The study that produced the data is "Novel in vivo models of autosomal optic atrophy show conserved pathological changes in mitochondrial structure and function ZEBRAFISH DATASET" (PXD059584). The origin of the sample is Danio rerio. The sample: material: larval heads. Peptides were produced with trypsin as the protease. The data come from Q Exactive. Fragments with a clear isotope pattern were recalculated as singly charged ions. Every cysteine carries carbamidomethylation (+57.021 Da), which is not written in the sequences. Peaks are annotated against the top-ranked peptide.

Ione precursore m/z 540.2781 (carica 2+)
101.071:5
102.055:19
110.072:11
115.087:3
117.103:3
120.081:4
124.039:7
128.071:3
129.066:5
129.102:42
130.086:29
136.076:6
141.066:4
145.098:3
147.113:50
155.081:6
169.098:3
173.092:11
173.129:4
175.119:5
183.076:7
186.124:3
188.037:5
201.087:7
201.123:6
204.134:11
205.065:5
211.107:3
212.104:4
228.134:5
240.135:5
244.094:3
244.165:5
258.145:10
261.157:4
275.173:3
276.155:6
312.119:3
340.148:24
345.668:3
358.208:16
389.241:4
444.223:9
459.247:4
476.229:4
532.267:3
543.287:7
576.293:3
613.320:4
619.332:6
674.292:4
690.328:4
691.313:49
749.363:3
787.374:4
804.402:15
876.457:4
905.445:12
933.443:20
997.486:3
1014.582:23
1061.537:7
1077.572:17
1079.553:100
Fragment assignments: Q immonium = 101.07 | E immonium = 102.06 | y1-18 = 129.10 | y1-17 = 130.09 | Y immonium = 136.08 | y1 = 147.11 | int(AGD) = 244.09 | y2-18 = 258.15 | y2 = 276.16 | y3 = 389.24 | y5-18 = 543.29 | b5 = 576.29 | b6-17 = 674.29 | b6 = 691.31 | b7-17 = 787.37 | b7 = 804.40 | y8-18 = 905.45 | b8 = 933.44 | p = 1079.55
Best match: RYQAGDLEK
Reliability: very high, 98%
Other contenders: nothing close
PTMs: none | Elemental formula: C46H74N14O16 | Calculated monoisotopic mass: 1078.5407 Da | Bonds covered: 4 of 8 | Source protein: Amine oxidase (aoc2, A0A8M1N4I9) | Neutral mass: 1078.542 Da